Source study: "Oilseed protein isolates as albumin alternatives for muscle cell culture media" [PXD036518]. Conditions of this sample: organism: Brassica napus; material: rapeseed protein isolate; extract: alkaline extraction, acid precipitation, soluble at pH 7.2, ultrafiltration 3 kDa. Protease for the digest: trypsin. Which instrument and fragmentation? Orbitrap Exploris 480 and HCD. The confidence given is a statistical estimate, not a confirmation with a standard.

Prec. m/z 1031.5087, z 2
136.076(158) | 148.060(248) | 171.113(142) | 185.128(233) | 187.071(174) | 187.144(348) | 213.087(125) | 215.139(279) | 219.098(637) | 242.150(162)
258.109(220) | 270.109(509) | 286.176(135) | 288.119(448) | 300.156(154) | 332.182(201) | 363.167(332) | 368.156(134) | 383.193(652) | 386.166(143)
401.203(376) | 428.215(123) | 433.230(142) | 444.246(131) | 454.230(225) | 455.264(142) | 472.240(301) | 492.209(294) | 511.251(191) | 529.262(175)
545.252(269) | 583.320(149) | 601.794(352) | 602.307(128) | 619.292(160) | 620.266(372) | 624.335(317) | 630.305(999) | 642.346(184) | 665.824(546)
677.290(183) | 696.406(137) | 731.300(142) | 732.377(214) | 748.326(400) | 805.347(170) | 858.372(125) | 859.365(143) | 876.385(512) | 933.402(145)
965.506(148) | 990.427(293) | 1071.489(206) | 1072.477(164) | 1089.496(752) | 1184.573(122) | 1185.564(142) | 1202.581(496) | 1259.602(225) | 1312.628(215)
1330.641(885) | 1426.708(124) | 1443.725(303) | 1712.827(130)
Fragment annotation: 148.060 is y1 +E, 219.098 is y2 +A, 332.182 is y3 +I, 433.230 is y4 +T, 619.292 is y6 +GE, 732.377 is y7 +I, 363.167 is b3 +YAQ, 492.209 is b4 +E, 620.266 is b5 +Q, 677.290 is b6 +G, 748.326 is b7 +A, 805.347 is b8 +G, 876.385 is b9 +A, 933.402 is b10 +G, 990.427 is b11 +G, 1089.496 is b12 +V, 1202.581 is b13 +L, 1259.602 is b14 +G, 1330.641 is b15 +A, 1443.725 is b16 +I, 731.300 is b7-NH3, 858.372 is b9-H2O, 859.365 is b9-NH3, 1071.489 is b12-H2O, 1072.477 is b12-NH3, 1184.573 is b13-H2O, 1185.564 is b13-NH3, 1312.628 is b15-H2O, 1426.708 is b16-NH3, 1712.827 is b19-H2O, 171.113 is internal LG, 185.128 is internal AI, 187.071 is internal GE, 187.144 is internal TI-CO, 215.139 is internal TI, 242.150 is internal LGA, 258.109 is internal QE, 270.109 is internal GET-H2O, 286.176 is internal TIA, 288.119 is internal GET, 300.156 is internal IGE, 368.156 is internal QEQ-H2O, 386.166 is internal QEQ, 401.203 is internal IGET, 136.076 is immonium Y
Top hit: YAQEQGAGAGGVLGAIGETIAE (prob. 99%)
Theoretical neutral mass: 2061.0015 Da
Bonds covered: 18 of 21
Residues whose order the peaks leave open: Y1-Q3, G17-E18